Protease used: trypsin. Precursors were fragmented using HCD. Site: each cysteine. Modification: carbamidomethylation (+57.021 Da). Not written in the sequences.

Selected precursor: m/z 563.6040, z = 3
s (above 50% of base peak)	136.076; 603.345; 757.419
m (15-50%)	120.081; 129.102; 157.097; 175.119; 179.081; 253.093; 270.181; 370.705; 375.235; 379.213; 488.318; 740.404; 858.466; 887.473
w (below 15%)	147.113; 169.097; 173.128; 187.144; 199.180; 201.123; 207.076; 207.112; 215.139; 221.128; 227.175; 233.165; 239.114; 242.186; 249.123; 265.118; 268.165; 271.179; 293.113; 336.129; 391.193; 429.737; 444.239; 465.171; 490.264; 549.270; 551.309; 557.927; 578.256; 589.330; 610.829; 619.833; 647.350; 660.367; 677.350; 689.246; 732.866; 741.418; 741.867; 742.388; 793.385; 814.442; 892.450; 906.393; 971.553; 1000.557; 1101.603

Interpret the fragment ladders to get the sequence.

The precursor is at m/z 563.6040, its charge is 3+, and its neutral mass is 1687.790 Da.

The y ladder begins at 19.018 (water plus a proton) and is read from the C-terminus:
y1 175.119: +156.101 = R
y3 375.235: +200.116 = possibly L/I + S, or T + V (order not shown)
y4 488.318: +113.083 = L/I
y5 603.345: +115.027 = D
y6 740.404: +137.059 = H
y7 887.473: +147.069 = F
y8 1000.557: +113.084 = L/I
y9 1101.603: +101.046 = T
Step from the final y ion to the whole peptide (MH+): 587.19 = a gap (residues unknown)

Here is the b series, read from the N-terminus and starting from a proton (1.007):
b1 207.076: +206.069 = Y with the terminal +43.01
b? 689.246: +482.170 = a gap (residues unknown)

Across the two ladders, b 207.076 to the complement of y 1101.603: 381.13 = a gap (residues unknown)

That gives (carb)-Y[gap 381.13]TLFHDL[gap 200.116]R; these steps do not settle the rest. L = Leu or Ile.

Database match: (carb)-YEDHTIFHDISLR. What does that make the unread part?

381.13: EDH, 381.128 by calculation
200.116: SL, 200.116 by calculation
Its calculated mass is 1687.795 Da, and the precursor gives 1687.790.

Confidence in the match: confident, 99%
Marked peaks:
immonium F: 120.081
immonium Y: 136.076
IS-CO internal: 173.128
y1: 175.119
a1: 179.081
TI-CO internal: 187.144
IS internal: 201.123
b1: 207.076
TI internal: 215.139
HT internal: 239.114
DH internal: 253.093
y2-NH3: 271.179
y6++: 370.705
y3: 375.235
y7++: 444.239
y4: 488.318
y9++: 551.309
p-NH3+++: 557.927
y5: 603.345
y10-H2O++: 610.829
y10++: 619.833
y11++: 677.350
b5: 689.246
y12-H2O++: 732.866
y6: 740.404
y12++: 741.867
y7: 887.473
y8: 1000.557
y9: 1101.603